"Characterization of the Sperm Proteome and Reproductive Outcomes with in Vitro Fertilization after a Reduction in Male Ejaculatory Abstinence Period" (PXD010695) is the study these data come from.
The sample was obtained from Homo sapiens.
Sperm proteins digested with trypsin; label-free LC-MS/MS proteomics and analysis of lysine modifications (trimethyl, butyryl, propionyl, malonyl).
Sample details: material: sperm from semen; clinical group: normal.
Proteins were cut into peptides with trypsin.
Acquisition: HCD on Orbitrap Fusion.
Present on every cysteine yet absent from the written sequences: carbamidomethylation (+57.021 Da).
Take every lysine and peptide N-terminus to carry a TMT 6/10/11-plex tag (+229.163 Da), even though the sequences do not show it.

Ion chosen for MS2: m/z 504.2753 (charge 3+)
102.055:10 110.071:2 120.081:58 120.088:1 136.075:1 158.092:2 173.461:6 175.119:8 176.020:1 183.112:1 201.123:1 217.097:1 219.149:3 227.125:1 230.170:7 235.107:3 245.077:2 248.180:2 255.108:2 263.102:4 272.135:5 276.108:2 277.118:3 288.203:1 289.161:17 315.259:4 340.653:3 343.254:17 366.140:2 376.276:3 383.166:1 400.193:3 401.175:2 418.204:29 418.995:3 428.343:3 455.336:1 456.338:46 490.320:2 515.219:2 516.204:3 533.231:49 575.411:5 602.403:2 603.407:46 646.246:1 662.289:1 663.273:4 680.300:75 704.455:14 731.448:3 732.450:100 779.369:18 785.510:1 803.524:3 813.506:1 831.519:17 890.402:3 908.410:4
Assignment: LLFEVFDENR (0.99)
PTMs: only the fixed ones; Chemical formula: C67[13C]4H108N15[15N]O20; Calculated monoisotopic mass: 1509.8030 Da; Matched intensity: 93%; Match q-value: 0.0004
Peak assignments: 102.055 -> imm. E | 120.081 -> imm. F | 158.092 -> y1-17 | 175.119 -> y1 | 230.170 -> intact tag | 235.107 -> int(FD-28) | 245.077 -> int(DE) | 263.102 -> int(FD) | 272.135 -> y2-17 | 277.118 -> int(FE) | 289.161 -> y2 | 315.259 -> a1 | 340.653 -> y5^2 | 343.254 -> b1 | 400.193 -> y3-18 | 401.175 -> y3-17 | 418.204 -> y3 | 428.343 -> a2 | 456.338 -> b2 | 515.219 -> y4-18 | 516.204 -> y4-17 | 533.231 -> y4 | 575.411 -> a3 | 603.407 -> b3 | 662.289 -> y5-18 | 663.273 -> y5-17 | 680.300 -> y5 | 704.455 -> a4 | 732.450 -> b4 | 779.369 -> y6 | 803.524 -> a5 | 813.506 -> b5-18 | 831.519 -> b5 | 890.402 -> y7-18 | 908.410 -> y7